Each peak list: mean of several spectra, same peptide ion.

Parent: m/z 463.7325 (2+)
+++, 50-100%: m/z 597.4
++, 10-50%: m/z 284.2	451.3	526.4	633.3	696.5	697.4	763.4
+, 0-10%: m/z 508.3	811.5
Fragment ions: 597.4 y(5) | 284.2 y(2) | 696.5 y(6) | 526.4 y(4) | 697.4 y(6) isotope | 763.4 b(7)-17 | 508.3 y(4)-18 | 811.5 y(7)
Likeliest peptide: DDVAELHK [0.99]
Modified residues: none
Chemical formula: C39H63N11O15
Calculated monoisotopic mass: 925.4505 Da
Matched intensity: 88%
Residues the ladder does not order: E5-L6, H7-K8

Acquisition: The sample was sourced from Escherichia coli. Tandem mass spectra were obtained by HCD. Fragment m/z values are accurate only to about 0.5.